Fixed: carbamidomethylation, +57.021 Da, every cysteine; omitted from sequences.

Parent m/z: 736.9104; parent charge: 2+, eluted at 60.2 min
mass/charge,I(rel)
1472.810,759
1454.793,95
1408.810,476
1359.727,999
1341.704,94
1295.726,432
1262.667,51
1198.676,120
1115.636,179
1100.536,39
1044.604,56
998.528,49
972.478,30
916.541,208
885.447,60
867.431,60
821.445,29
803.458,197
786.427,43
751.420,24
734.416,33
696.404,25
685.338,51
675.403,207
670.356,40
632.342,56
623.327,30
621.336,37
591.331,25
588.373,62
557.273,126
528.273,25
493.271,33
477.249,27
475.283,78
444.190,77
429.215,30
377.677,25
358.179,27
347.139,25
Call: LPM[Oxidation]AQLQSLSQLK
ID confidence: 0.99
Formula: C64H113N17O20S; Intensity explained: 81%; Cleavages seen: 9 of 12; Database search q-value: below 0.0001; Observed mass: 1471.806 Da
Fragment matches: int(M[Oxidation]AQ) = 347.139 | b3 = 358.179 | b4 = 429.215 | int(PM[Oxidation]AQ) = 444.190 | y4 = 475.283 | b5-CH4SO = 493.271 | b5 = 557.273 | y5 = 588.373 | y11-NH3^2+ = 623.327 | b6 = 670.356 | y6 = 675.403 | b7-CH4SO = 734.416 | y7-NH3 = 786.427 | y7 = 803.458 | b8-CH4SO = 821.445 | b8-H2O = 867.431 | b8 = 885.447 | y8 = 916.541 | b9 = 998.528 | y9 = 1044.604 | y10 = 1115.636 | y11-CH4SO = 1198.676 | y11 = 1262.667 | y12-CH4SO = 1295.726 | y12-H2O = 1341.704 | y12 = 1359.727 | prec = 1472.810

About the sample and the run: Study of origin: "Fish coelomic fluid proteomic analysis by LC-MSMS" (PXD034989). Protease for the digest: trypsin. MS used: timsTOF Pro.